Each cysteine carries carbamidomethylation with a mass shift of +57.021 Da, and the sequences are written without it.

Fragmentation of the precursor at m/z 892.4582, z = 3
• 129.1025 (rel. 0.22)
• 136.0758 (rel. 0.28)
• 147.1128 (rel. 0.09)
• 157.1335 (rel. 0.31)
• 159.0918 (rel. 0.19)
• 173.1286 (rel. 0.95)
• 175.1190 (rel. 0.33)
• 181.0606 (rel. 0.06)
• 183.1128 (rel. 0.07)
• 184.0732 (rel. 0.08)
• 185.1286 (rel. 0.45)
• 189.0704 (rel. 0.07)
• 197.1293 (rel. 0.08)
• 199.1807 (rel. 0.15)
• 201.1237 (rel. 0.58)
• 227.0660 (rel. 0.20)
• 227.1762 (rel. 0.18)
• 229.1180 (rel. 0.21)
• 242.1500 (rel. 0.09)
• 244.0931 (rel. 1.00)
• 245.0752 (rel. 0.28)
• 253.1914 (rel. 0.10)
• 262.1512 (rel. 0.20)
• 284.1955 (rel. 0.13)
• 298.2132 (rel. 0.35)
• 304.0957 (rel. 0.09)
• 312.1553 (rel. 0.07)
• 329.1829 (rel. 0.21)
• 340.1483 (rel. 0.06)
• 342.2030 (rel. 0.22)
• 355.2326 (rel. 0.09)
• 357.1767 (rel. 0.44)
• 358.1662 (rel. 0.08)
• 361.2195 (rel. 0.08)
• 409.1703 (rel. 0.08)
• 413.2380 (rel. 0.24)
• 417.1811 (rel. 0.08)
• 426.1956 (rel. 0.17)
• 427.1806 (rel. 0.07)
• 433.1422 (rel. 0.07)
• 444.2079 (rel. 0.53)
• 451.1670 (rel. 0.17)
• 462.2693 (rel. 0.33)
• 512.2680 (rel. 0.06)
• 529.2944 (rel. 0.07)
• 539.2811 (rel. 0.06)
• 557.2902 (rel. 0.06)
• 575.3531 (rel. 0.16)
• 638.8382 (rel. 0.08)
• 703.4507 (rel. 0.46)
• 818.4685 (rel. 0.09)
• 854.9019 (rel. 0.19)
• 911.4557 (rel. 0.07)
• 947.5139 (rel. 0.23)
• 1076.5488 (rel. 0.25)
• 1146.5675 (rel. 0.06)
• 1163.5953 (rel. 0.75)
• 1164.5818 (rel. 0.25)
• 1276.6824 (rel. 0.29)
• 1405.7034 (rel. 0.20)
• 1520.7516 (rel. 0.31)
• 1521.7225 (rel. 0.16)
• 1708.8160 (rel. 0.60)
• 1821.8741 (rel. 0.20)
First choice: SLQDIIAILGMDELSEEDKLTVSR
Match confidence: 0.99
Modified residues: none | Formula: C114H195N29O42S | Error: -7.7 ppm | Explained intensity: 86% | Neutral mass: 2674.353 Da
Fragment matches: 157.1335 int. IA-CO | 173.1286 a2 | 175.1190 y1 | 183.1128 b2-H2O | 185.1286 int. IA | 189.0704 int. GM | 199.1807 int. II-CO | 201.1237 b2 | 227.0660 int. DE-H2O | 227.1762 int. II | 229.1180 int. DI | 242.1500 int. LQ | 244.0931 int. QD | 245.0752 int. DE | 262.1512 y2 | 284.1955 int. ILG | 298.2132 int. IIA | 304.0957 int. GMD | 312.1553 b3-NH3 | 329.1829 b3 | 342.2030 int. DII | 355.2326 int. AILG | 357.1767 int. LQD | 361.2195 y3 | 413.2380 int. DIIA | 417.1811 int. LGMD | 426.1956 b4-H2O | 427.1806 b4-NH3 | 433.1422 int. GMDE | 444.2079 b4 | 462.2693 y4 | 529.2944 a5 | 539.2811 b5-H2O | 557.2902 b5 | 575.3531 y5 | 638.8382 y11(2+) | 703.4507 y6 | 818.4685 y7 | 854.9019 y15(2+) | 911.4557 y16(2+) | 947.5139 y8 | 1076.5488 y9 | 1146.5675 y10-NH3 | 1163.5953 y10 | 1276.6824 y11 | 1405.7034 y12 | 1520.7516 y13 | 1708.8160 y15 | 1821.8741 y16

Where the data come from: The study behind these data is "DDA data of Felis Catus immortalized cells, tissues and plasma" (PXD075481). Sample source (organism): Felis catus. Experimental condition: material: brain tissue; health: healthy. Digested with trypsin. Instrument: Q Exactive HF; fragmentation: HCD.